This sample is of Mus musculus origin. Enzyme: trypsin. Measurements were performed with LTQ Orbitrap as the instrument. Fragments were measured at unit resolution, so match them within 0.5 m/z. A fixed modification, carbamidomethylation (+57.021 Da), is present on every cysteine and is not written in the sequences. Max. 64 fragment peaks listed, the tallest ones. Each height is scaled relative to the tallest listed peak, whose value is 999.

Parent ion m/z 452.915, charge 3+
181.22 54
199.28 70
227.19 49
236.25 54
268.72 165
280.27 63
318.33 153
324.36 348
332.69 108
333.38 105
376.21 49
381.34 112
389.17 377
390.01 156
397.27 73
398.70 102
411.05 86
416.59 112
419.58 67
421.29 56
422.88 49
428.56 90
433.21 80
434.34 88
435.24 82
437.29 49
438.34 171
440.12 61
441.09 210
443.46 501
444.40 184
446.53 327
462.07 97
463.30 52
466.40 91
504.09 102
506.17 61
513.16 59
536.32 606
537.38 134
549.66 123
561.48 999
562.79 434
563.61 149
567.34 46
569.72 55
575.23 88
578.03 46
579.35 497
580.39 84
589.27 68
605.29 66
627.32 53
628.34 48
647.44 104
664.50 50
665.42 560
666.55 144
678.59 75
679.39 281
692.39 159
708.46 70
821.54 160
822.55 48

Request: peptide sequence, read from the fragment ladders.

A neutral mass of 1355.723 Da follows from the precursor at m/z 452.915 with charge 3+.

y ions: C-terminus first, starting mass water plus a proton (19.018):
y? 181.22: +162.20 = residues not identified by this step
y? 318.33: +137.11 = H
y? 389.17: +70.84 = A
y? 536.32: +147.15 = F
y? 665.42: +129.10 = E
Final y -> MH+: 691.31 = residues not identified by this step

b ions, from the N-terminus, starting at a proton (1.007):
b? 236.25: +235.24 = residues not identified by this step
b? 466.40: +230.15 = a gap that may be D + D, or E + T, or M + V (this step gives no order)
b? 579.35: +112.95 = L/I
b? 692.39: +113.04 = L/I
b? 821.54: +129.15 = E

Putting the steps together: <235.24><230.15>LLEFAH<162.20>. This is not a full sequence. Leu and Ile weigh the same, so both are written L.

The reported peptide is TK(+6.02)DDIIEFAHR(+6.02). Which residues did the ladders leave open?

235.24: TK(+6.02), 235.163 by calculation
230.15: DD, 230.054 by calculation
162.20: R(+6.02), 162.121 by calculation
Peptide mass: 1355.724 Da (calculated).

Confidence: secure, 99%
Fragment ions:
  181.22 y1+
  318.33 y2+
  389.17 y3+
  536.32 y4+
  268.72 y4++
  665.42 y5+
  333.38 y5++
  446.53 y7++
  504.09 y8++
  561.48 y9++
  236.25 b2+
  466.40 b4+
  579.35 b5+
  692.39 b6+
  821.54 b7+
  324.36 y5-H2O++
  537.38 y4+ isotope
  580.39 b5+ isotope
  666.55 y5+ isotope
  822.55 b7+ isotope